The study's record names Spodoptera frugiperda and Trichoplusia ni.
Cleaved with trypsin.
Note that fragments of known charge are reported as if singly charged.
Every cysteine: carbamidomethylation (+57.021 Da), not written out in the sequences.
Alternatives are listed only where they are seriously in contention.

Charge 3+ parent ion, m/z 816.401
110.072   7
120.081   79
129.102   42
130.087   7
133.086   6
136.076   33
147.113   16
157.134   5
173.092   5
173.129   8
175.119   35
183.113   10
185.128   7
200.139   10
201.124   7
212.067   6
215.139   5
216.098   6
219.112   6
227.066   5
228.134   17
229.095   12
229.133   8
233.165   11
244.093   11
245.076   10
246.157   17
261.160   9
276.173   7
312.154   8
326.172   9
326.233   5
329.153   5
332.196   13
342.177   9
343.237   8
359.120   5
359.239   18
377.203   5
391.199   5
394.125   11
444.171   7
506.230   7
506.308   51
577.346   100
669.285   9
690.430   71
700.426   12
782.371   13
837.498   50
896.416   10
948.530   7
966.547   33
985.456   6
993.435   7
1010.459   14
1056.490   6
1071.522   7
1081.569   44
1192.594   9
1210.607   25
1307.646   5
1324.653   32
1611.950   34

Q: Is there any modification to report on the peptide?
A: No, there is none to report.

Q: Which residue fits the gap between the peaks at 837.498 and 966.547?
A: Observed 129.049, residue mass 129.043, matched to glutamate (E).

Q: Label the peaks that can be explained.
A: 175.12: y1, 246.16: y2, 359.24: y3, 506.31: y4, 577.35: y5, 690.43: y6, 837.50: y7, 966.55: y8, 1081.57: y9, 1210.61: y10, 1324.65: y11, 276.17: b2, 391.20: b3, 506.23: b4, 669.29: b5, 782.37: b6, 896.42: b7, 1010.46: b8, 948.53: y8-H2O, 1192.59: y10-H2O, 993.44: b8-NH3, 157.13: int LA-CO, 185.13: int LA, 200.14: int LN-CO, 216.10: int NE-CO, 219.11: int AF, 227.07: int ED-H2O, 228.13: int LN, 229.10: int NN, 233.17: int FL-CO, 244.09: int NE, 245.08: int ED, 261.16: int FL, 332.20: int FLA, 342.18: int LNN, 359.12: int NED, 394.13: int DDY, 120.08: immonium F, 136.08: immonium Y

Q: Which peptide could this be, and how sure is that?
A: FKDDYLNNLNEDEFLAFIAR
Assignment confidence: secure

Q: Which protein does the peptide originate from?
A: Fucosyltransferase (LOC118264033, A0A9R0CX09, Spodoptera frugiperda), residues 253 to 272; the same sequence is also encoded elsewhere (other genes: 1).